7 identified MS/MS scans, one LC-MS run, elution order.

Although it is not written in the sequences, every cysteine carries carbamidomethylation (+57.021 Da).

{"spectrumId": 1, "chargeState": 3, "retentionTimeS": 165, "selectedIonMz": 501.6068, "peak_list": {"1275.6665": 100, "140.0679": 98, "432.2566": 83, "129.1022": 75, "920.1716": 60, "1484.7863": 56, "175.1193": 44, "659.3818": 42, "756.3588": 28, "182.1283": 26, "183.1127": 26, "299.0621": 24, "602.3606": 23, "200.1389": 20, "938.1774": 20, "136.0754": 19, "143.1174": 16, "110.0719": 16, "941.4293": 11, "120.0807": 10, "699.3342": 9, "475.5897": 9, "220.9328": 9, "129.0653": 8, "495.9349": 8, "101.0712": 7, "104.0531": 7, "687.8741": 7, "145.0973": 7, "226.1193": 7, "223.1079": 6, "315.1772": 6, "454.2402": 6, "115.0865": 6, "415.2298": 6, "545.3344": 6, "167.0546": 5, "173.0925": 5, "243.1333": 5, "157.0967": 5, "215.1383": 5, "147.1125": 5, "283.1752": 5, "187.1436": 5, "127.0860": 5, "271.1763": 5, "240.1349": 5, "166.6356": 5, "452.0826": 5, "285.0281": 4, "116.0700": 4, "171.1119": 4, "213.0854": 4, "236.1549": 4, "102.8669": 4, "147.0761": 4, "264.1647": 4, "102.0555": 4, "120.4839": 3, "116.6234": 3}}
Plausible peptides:
#1 QVSRTSGGAGGLGSLR (0.90)
Matched peaks: 175.1193 y1+ | 432.2566 y4+ | 545.3344 y5+ | 602.3606 y6+ | 659.3818 y7+ | 1275.6665 y14+ | 687.8741 y15++ | 271.1763 y2-NH3+ | 415.2298 y4-NH3+ | 264.1647 y5-H2O++ | 454.2402 b4-NH3+ | 699.3342 b7-NH3+ | 756.3588 b8-NH3+ | 941.4293 b11-NH3+ | 101.0712 a1+ | 200.1389 a2+ | 495.9349 p-NH3+++ | 129.0653 int. GA | 143.1174 int. GL-CO | 171.1119 int. GL

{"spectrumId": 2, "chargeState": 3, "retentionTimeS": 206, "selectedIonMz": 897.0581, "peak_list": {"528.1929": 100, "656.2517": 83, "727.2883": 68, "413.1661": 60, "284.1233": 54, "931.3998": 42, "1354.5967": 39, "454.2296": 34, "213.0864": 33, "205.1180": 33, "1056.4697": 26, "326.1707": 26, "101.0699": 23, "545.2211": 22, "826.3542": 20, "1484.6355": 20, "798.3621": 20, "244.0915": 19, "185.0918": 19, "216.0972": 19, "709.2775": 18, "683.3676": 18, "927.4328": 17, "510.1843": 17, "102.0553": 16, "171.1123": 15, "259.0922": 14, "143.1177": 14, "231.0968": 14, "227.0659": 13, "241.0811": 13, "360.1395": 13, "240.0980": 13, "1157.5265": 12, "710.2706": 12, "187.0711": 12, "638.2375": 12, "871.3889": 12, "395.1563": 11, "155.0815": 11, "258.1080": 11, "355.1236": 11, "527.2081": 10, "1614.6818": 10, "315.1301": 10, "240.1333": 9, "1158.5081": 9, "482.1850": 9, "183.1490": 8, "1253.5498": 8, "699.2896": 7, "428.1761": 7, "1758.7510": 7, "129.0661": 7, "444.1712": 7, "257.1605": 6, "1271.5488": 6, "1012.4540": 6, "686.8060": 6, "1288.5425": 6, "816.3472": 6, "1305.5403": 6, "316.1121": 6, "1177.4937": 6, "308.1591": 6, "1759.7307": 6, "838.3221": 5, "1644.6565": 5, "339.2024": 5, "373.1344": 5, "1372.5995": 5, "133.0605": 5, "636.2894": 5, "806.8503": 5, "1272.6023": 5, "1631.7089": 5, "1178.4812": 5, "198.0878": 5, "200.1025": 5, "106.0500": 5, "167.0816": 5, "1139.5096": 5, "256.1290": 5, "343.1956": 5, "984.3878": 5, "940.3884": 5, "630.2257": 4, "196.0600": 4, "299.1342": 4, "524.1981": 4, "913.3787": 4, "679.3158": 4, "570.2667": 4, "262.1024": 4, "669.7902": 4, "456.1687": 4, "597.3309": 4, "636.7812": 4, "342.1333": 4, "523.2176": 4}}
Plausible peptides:
#1 DPIQKTDEETNTEEQPGEEDQAVS (0.99)
Matched peaks: 106.0500 y1+ | 205.1180 y2+ | 931.3998 y9+ | 213.0864 b2+ | 326.1707 b3+ | 454.2296 b4+ | 683.3676 b6+ | 927.4328 b8+ | 1056.4697 b9+ | 1157.5265 b10+ | 636.2894 b11++ | 1372.5995 b12+ | 686.8060 b12++ | 1758.7510 b15+ | 816.3472 y8-H2O+ | 913.3787 y9-H2O+ | 308.1591 b3-H2O+ | 1139.5096 b10-H2O+ | 570.2667 b10-H2O++ | 1253.5498 b11-H2O+ | 1354.5967 b12-H2O+ | 1484.6355 b13-NH3+ | 806.8503 b14-H2O++ | 871.3889 b15-NH3++ | 1012.4540 b18-H2O++ | 185.0918 a2+ | 284.1233 int. PGE | 315.1301 int. DQA | 316.1121 int. GEE | 339.2024 int. PIQ | 355.1236 int. EDQ-H2O | 360.1395 int. EET | 373.1344 int. EDQ | 413.1661 int. PGEE | 444.1712 int. EDQA | 528.1929 int. PGEED | 656.2517 int. PGEEDQ | 101.0699 immonium Q | 102.0553 immonium E

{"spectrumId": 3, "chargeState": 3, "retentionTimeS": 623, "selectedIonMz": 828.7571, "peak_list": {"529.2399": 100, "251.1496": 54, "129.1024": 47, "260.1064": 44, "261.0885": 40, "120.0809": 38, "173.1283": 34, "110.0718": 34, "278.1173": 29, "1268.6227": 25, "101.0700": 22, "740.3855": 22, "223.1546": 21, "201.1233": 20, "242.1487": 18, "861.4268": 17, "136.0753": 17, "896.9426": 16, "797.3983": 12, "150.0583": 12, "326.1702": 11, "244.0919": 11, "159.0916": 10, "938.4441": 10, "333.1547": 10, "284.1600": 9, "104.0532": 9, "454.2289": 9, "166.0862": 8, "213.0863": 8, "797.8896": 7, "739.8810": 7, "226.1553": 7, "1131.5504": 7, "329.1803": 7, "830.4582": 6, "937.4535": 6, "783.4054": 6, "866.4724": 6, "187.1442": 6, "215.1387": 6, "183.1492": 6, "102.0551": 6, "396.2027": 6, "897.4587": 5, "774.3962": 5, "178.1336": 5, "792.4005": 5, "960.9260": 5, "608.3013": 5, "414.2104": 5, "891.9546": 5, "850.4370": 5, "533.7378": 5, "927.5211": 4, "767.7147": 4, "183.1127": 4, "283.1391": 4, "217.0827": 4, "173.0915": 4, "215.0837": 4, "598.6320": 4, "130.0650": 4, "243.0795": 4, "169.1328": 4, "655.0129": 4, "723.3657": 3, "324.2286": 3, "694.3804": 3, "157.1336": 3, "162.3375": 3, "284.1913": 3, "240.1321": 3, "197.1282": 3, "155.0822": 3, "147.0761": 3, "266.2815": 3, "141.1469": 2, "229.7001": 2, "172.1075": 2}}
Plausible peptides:
#1 HLYDPKLGTDQPLDQATISLQM (0.90)
Matched peaks: 150.0583 y1+ | 278.1173 y2+ | 251.1496 b2+ | 414.2104 b3+ | 529.2399 b4+ | 1268.6227 b11+ | 739.8810 b13++ | 797.3983 b14++ | 861.4268 b15++ | 896.9426 b16++ | 260.1064 y2-H2O+ | 261.0885 y2-NH3+ | 396.2027 b3-H2O+ | 850.4370 b7-NH3+ | 223.1546 a2+ | 155.0822 int. AT-H2O | 173.0915 int. AT | 173.1283 int. IS-CO | 183.1127 int. IS-H2O | 187.1442 int. TI-CO | 197.1282 int. TI-H2O | 201.1233 int. IS | 213.0863 int. DP | 215.1387 int. TI | 217.0827 int. TD | 226.1553 int. PK | 242.1487 int. LQ | 244.0919 int. DQ | 326.1702 int. PLD | 329.1803 int. SLQ | 454.2289 int. DQPL | 101.0700 immonium Q | 104.0532 immonium M | 110.0718 immonium H | 136.0753 immonium Y

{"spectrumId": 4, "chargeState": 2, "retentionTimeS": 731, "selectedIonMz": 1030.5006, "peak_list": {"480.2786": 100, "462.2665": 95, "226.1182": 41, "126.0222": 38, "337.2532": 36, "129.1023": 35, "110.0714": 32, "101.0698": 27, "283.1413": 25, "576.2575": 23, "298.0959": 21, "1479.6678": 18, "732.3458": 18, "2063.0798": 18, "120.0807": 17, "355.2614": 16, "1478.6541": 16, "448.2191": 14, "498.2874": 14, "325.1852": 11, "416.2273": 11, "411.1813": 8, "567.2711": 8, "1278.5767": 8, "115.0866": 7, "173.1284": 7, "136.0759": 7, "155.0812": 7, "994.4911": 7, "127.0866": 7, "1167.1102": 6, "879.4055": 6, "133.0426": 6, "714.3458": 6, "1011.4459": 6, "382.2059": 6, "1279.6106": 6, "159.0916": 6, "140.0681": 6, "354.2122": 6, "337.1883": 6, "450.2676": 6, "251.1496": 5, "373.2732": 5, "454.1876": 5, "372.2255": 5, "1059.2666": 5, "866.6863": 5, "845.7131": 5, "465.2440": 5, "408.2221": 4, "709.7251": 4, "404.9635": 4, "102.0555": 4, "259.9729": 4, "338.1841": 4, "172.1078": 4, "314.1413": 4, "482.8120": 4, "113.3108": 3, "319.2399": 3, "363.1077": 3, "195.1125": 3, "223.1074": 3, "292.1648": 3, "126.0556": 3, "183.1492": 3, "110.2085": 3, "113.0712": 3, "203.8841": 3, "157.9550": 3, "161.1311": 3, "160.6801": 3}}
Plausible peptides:
#1 SLGPQVAEGENVFGVCHIF (0.90)
Matched peaks: 416.2273 y3+ | 576.2575 y4+ | 732.3458 y6+ | 879.4055 y7+ | 1278.5767 y11+ | 1478.6541 y13+ | 337.1883 b4-H2O+ | 465.2440 b5-H2O+ | 173.1284 a2+ | 101.0698 immonium Q | 102.0555 immonium E | 110.0714 immonium H | 120.0807 immonium F | 133.0426 immonium C(cam) | 1479.6678 y13+ 13C

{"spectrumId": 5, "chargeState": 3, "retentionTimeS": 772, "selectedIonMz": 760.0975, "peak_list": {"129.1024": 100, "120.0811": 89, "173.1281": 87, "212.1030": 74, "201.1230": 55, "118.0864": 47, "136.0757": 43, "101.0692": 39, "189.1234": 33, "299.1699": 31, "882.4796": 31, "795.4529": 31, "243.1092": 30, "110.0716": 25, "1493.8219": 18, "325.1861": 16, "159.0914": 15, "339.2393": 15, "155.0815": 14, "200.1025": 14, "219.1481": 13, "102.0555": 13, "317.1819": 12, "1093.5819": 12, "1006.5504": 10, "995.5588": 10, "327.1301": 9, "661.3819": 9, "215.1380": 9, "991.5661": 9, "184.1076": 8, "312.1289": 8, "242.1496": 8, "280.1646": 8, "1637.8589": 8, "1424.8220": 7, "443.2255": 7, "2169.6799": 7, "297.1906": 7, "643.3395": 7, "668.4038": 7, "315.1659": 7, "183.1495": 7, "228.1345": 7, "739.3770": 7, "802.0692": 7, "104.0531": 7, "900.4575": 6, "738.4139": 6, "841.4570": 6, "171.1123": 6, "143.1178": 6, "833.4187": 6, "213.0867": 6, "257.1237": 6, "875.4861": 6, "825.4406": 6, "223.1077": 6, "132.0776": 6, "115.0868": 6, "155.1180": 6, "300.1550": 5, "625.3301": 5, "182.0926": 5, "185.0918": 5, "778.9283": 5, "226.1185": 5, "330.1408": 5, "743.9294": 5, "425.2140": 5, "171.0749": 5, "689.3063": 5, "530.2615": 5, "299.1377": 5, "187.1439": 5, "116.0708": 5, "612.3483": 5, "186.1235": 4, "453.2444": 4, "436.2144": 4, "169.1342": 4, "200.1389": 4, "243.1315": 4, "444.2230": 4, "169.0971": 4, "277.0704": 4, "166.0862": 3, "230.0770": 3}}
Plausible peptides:
#1 TVNQSLLSPLKLEVDPNIQAV (0.90)
Matched peaks: 118.0864 y1+ | 189.1234 y2+ | 317.1819 y3+ | 201.1230 b2+ | 315.1659 b3+ | 443.2255 b4+ | 530.2615 b5+ | 643.3395 b6+ | 171.1123 y2-H2O+ | 299.1699 y3-H2O+ | 300.1550 y3-NH3+ | 425.2140 b4-H2O+ | 625.3301 b6-H2O+ | 738.4139 b7-H2O+ | 825.4406 b8-H2O+ | 173.1281 a2+ | 312.1289 int. NQS-H2O | 325.1861 int. PNI | 327.1301 int. DPN | 330.1408 int. NQS | 339.2393 int. PLK | 453.2444 int. PNIQ | 102.0555 immonium E

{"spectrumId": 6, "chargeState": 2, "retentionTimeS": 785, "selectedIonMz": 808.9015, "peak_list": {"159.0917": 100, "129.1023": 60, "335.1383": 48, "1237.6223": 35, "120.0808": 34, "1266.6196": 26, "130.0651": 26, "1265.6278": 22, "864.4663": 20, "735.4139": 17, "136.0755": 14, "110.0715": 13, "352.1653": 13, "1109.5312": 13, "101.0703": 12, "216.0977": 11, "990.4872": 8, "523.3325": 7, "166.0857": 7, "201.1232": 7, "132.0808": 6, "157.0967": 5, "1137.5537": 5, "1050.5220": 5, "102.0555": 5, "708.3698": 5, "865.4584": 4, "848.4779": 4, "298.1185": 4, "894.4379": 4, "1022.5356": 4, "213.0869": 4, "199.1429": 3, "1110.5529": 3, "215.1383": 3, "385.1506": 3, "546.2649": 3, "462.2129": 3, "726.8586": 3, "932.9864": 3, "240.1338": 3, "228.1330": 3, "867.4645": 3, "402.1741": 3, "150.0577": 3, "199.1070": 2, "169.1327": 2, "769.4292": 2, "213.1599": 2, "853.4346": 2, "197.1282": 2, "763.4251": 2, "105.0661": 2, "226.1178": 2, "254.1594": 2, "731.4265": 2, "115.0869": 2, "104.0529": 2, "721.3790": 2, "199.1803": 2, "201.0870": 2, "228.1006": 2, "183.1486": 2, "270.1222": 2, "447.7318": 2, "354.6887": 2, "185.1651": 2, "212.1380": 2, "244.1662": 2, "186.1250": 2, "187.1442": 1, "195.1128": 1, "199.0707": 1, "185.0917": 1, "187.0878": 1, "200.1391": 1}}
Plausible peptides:
#1 GVPRLPDEWSQWF (0.99)
Matched peaks: 166.0857 y1+ | 352.1653 y2+ | 157.0967 b2+ | 523.3325 b5+ | 735.4139 b7+ | 864.4663 b8+ | 1050.5220 b9+ | 1137.5537 b10+ | 1265.6278 b11+ | 462.2129 y3-H2O+ | 129.1023 a2+ | 1022.5356 a9+ | 1237.6223 a11+ | 169.1327 int. VP-CO | 185.0917 int. PD-CO | 197.1282 int. VP | 213.0869 int. PD | 216.0977 int. SQ | 254.1594 int. PR | 402.1741 int. WSQ | 708.3698 int. PRLPDE | 101.0703 immonium Q | 102.0555 immonium E | 120.0808 immonium F | 159.0917 immonium W

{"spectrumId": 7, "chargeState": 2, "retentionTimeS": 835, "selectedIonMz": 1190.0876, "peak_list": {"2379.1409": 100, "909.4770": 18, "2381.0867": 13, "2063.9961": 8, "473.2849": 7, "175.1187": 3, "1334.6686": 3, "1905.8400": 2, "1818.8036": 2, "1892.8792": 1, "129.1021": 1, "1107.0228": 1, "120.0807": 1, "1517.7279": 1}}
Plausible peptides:
#1 SLDMDGIIAEVRAQYEDIANR (0.90)
Matched peaks: 175.1187 y1+ | 473.2849 y4+ | 1334.6686 y11+ | 909.4770 y16++ | 2063.9961 y18+ | 1517.7279 y13-NH3+ | 2379.1409 p+

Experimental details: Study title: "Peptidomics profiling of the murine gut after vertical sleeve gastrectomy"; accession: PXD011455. Sample species: Mus musculus. The sample: extract: 80% acetonitrile supernatant, HLB solid phase extraction, reduced and alkylated peptides. The workflow contained no protease digestion step. Run on Q Exactive.